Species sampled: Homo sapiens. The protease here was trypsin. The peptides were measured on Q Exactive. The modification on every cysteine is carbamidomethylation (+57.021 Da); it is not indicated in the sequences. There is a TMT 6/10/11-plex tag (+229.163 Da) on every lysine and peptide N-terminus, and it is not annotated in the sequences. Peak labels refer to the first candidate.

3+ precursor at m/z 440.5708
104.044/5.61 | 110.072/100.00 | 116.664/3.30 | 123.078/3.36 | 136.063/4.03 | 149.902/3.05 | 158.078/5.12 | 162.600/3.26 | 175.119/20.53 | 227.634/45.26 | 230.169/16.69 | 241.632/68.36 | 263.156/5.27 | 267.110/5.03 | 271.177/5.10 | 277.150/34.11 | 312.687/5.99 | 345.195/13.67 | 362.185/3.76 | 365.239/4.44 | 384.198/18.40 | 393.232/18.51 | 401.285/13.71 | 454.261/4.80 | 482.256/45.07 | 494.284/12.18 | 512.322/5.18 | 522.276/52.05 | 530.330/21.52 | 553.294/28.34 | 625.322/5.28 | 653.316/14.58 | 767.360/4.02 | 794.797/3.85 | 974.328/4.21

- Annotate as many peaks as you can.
  175.12 y1
401.29 y3
530.33 y4
393.23 b1
522.28 b2
653.32 b3
271.18 y2-NH3
512.32 y4-H2O
365.24 a1
494.28 a2
625.32 a3
267.11 internal HE
110.07 imm(H)
230.17 tag ion

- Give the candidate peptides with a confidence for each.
  YEMHELLR, 0.99

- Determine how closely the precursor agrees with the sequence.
  The mass error is -0.1 ppm, as the calculated m/z is 440.5708.

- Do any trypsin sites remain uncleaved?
  There are none.